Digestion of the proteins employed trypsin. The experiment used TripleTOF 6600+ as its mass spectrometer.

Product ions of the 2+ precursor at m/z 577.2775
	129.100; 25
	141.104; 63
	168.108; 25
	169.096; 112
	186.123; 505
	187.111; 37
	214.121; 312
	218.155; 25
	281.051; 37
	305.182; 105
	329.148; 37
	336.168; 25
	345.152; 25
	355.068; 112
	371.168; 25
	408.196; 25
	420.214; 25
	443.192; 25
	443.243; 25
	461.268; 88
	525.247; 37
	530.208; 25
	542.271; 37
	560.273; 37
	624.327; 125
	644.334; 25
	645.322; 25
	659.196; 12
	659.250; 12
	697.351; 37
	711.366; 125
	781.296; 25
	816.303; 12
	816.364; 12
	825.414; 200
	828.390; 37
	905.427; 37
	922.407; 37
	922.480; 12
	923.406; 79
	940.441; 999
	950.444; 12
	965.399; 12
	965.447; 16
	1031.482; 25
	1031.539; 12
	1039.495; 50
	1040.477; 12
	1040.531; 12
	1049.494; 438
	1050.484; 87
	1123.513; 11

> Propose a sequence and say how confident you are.
* NVDNSYGVSAK (99%)

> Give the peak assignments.
a2 at 186.123, b2 at 214.121, y3 at 305.182, b3 at 329.148, b4 at 443.192, y5 at 461.268, y6 at 624.327, y7 at 711.366, y8 at 825.414, y9-17 at 923.406, y9 at 940.441, y10 at 1039.495

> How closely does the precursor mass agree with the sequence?
The calculated m/z is 577.2778, so the error is -0.6 ppm.

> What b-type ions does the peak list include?
b2, b3 and b4.

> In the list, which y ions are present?
y3, y5, y6, y7, y8, y9 and y10.